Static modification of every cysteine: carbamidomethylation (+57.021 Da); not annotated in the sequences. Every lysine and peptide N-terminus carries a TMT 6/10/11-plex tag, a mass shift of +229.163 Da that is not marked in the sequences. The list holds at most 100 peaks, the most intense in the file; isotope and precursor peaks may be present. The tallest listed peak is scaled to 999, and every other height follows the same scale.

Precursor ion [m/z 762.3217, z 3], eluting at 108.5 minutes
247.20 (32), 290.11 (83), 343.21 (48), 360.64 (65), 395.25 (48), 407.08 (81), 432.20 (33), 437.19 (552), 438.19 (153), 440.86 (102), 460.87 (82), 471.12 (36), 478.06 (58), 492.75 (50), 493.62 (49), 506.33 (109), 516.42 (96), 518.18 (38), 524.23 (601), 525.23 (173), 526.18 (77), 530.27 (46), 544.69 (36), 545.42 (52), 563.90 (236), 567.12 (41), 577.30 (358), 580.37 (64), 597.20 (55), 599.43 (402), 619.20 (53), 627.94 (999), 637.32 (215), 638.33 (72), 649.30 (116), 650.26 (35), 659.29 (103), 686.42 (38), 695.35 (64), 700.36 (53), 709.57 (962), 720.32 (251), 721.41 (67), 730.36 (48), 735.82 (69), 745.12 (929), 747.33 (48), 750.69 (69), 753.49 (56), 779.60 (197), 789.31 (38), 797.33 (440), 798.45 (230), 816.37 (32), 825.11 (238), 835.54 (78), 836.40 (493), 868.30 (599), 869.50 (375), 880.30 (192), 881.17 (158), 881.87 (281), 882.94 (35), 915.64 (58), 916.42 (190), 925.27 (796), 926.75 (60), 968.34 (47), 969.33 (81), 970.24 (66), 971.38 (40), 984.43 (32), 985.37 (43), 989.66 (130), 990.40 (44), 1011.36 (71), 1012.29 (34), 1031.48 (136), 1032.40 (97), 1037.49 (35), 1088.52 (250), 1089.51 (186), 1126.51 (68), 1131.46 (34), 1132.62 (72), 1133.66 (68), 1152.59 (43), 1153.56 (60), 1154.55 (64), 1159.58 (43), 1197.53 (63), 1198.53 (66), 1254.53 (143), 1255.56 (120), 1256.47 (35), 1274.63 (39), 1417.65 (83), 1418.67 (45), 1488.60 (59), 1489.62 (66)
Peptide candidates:
  CQMACMDAGYACISFDR 0.99
Mods: only the fixed ones; Molecular formula: C90[13C]4H146N25[15N]O30S5; Calculated monoisotopic mass: 2283.9406 Da; Precursor error: +1.2 ppm; Backbone bonds with an ion: 14 of 16; Taxon: Paratrimastix pyriformis; Residues whose order the peaks leave open: C1-Q2, D16-R17
Labelled peaks: 290.11 [y2]; 437.19 [y3]; 438.19 [y3 isotope]; 440.86 [b5++]; 506.33 [b6++ or y4-H2O]; 516.42 [y8++]; 518.18 [b2]; 524.23 [y4]; 525.23 [y4 isotope]; 544.69 [y9++]; 563.90 [b7++]; 580.37 [y10++]; 599.43 [b8++]; 627.94 [b9++]; 637.32 [y5]; 638.33 [y5 isotope]; 649.30 [b3]; 650.26 [b3 isotope]; 709.57 [b10++]; 720.32 [b4]; 721.41 [b4 isotope]; 735.82 [b11-H2O++]; 745.12 [b11++]; 797.33 [y6]; 798.45 [y6 isotope]; 825.11 [b12++]; 868.30 [y7]; 880.30 [b5]; 925.27 [b14++]; 989.66 [b15-H2O++]; 1011.36 [b6]; 1012.29 [b6 isotope]; 1031.48 [y8]; 1032.40 [y8 isotope]; 1088.52 [y9]; 1089.51 [y9 isotope]; 1126.51 [b7]; 1159.58 [y10]; 1197.53 [b8]; 1254.53 [b9]; 1255.56 [b9 isotope]; 1274.63 [y11]; 1417.65 [b10]; 1418.67 [b10 isotope]; 1488.60 [b11]; 1489.62 [b11 isotope]

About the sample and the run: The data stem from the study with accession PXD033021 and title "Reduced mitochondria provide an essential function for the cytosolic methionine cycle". Derived from Paratrimastix pyriformis. The sample: material: cells; tmt channels: differential centrifugation subcellular fractions (LOPIT). Cleaved with trypsin. Data were collected with CID fragmentation on Orbitrap Fusion. Fragment masses are of low resolution, good to about 0.5 m/z.